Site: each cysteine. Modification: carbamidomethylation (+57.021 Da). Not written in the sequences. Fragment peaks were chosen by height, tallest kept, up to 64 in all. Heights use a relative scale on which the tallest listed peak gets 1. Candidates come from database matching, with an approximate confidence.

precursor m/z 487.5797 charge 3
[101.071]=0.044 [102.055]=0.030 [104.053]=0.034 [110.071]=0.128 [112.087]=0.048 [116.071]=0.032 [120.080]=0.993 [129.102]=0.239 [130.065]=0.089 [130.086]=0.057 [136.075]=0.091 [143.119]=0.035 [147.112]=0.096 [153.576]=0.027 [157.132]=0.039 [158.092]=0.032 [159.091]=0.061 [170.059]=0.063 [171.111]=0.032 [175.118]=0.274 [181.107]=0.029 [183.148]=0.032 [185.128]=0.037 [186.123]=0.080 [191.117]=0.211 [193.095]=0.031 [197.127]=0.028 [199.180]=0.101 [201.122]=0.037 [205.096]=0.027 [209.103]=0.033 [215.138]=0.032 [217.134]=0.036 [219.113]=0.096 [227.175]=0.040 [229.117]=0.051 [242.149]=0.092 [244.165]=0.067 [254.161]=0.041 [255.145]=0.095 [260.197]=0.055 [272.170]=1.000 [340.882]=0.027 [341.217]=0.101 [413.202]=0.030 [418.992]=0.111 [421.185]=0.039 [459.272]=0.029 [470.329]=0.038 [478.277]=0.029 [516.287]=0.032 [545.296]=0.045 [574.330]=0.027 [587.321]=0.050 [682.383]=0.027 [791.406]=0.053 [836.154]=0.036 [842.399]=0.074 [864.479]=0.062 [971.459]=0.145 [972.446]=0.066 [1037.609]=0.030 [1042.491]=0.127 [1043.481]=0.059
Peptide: FAECLRPLSDPR [very likely]
Mods: only the fixed ones | Molecular formula: C63H101N19O19S | Calculated mass: 1459.7242 Da | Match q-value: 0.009 | From protein: SAM-dependent methyltransferase (NITMOv2_0544, A0A0K2G7S4) | Location: 197-208 | Neutral mass: 1459.717 Da
Interpreted peaks:
- y1, 175.118
- y2, 272.170
- y5, 587.321
- b2, 219.113
- y1-NH3, 158.092
- y2-H2O, 254.161
- y2-NH3, 255.145
- a2, 191.117
- int LS, 201.122
- int PLSD, 413.202
- E immonium, 102.055
- R-NH3 immonium, 112.087
- F immonium, 120.080

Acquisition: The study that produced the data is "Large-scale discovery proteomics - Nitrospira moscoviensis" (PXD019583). The sample was obtained from Nitrospira moscoviensis. The sample: run type: fraction series; strain: M-1; genome: NZ_CP011801.1; material: cells; medium: NOB mineral salts medium with nitrite; setting: membrane bioreactor, steady state; extract: soluble protein fraction, high pH reversed-phase fractionated; fraction: high pH fraction 6. Cleaved with trypsin. Analysis was carried out on Q Exactive.